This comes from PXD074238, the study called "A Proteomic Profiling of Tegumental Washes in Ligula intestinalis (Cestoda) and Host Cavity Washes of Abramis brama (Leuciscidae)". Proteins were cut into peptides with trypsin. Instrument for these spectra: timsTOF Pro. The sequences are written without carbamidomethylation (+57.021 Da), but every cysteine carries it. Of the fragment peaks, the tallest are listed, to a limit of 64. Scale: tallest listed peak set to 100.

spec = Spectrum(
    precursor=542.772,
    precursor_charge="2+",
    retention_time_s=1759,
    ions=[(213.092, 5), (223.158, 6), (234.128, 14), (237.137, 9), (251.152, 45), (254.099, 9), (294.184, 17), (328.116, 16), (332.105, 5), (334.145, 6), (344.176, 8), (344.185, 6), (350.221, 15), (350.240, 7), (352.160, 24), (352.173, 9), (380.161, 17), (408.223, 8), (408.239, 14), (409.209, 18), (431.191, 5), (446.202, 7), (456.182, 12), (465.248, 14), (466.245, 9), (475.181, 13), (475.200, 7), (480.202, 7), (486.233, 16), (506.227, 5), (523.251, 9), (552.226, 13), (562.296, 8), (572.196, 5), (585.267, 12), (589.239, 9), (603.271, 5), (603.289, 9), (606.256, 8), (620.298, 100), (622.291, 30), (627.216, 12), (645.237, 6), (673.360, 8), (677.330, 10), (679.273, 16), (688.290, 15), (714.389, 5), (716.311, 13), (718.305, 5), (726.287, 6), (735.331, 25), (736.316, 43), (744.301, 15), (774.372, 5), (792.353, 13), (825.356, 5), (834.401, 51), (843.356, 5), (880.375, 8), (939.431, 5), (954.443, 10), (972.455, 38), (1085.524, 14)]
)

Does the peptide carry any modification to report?
No, none.

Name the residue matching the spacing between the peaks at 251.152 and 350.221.
Gap: 99.069 | Match: valine (V) | Residue mass: 99.068

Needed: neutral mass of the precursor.
1083.529 Da, which is the difference m/z − 1.00728 multiplied by 2.

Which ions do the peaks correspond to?
620.298 y5, 834.401 y7, 251.152 b2, 735.331 y6, 352.160 int(HVD), 294.184 y2, 328.116 int(DPD), 486.233 y8²⁺, 350.221 b3, 465.248 b4, 677.330 b6, 954.443 y8-NH3, 523.251 y4, 562.296 b5, 408.223 y3, 223.158 a2, 603.271 y5-NH3, 718.305 y6-NH3, 506.227 y4-NH3

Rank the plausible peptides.
1. LHVDPDNFK: 0.99

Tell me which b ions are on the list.
b2, b3, b4, b5 and b6.

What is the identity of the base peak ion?
At m/z 620.298 the ion is y5, which denotes the last 5 residues (PDNFK), charge 1+.